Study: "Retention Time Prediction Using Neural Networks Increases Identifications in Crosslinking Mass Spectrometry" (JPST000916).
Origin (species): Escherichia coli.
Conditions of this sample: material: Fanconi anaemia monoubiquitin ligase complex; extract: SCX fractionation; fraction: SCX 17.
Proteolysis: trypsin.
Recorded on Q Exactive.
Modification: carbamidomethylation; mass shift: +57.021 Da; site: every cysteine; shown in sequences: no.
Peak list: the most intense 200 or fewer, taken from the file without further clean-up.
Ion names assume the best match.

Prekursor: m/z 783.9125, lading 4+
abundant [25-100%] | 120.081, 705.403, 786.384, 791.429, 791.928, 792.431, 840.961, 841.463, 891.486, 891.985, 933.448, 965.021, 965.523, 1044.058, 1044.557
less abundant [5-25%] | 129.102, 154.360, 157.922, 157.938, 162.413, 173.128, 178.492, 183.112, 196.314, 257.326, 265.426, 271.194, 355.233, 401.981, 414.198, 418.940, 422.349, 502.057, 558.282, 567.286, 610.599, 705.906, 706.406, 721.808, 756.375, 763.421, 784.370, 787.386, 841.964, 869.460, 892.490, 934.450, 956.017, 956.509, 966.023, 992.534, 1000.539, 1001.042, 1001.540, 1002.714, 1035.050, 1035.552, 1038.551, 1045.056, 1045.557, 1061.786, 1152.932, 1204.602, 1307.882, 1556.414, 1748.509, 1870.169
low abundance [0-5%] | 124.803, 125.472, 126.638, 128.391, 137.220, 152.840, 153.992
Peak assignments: 705.403 y(12)++ | 791.429 y(14)++ +GD | 840.961 y(15)++ +V | 891.486 y(16)++ +T | 965.021 y(17)++ +F | 1000.539 y(18)++ +A | 1044.058 y(19)++ +S | 786.384 b(7)+ | 933.448 b(8)+ +F | 567.286 b(10)++ +LS | 1204.602 b(11)+ +A | 1038.551 y(9)-NH3+ | 956.017 y(17)-H2O++ | 1035.050 y(19)-H2O++ | 558.282 b(10)-H2O++ | 355.233 QLL internal | 414.198 GDQL internal | 120.081 imm. F | 705.906 y(12)++ iso1 | 706.406 y(12)++ iso2 | 787.386 b(7)+ iso1 | 791.928 y(14)++ iso1 | 792.431 y(14)++ iso2 | 841.463 y(15)++ iso1 | 841.964 y(15)++ iso2 | 891.985 y(16)++ iso1 | 892.490 y(16)++ iso2 | 934.450 b(8)+ iso1 | 965.523 y(17)++ iso1 | 966.023 y(17)++ iso2 | 1001.042 y(18)++ iso1 | 1001.540 y(18)++ iso2 | 1035.552 y(19)-H2O++ iso1 | 1044.557 y(19)++ iso1 | 1045.056 y(19)++ iso2 | 1045.557 y(19)++ iso3
Candidate peptides:
1. KLNM(+15.99)GPEFLSAFTVGDQLLWGAAEPLRR (90%)
Modified residues: oxidation on M4
Matched intensity: 79%
Bonds covered: 9 of 27
Protein: Aspartate-semialdehyde dehydrogenase (asd, P0A9R0)
Taxon: Escherichia coli
Neutral mass: 3131.621 Da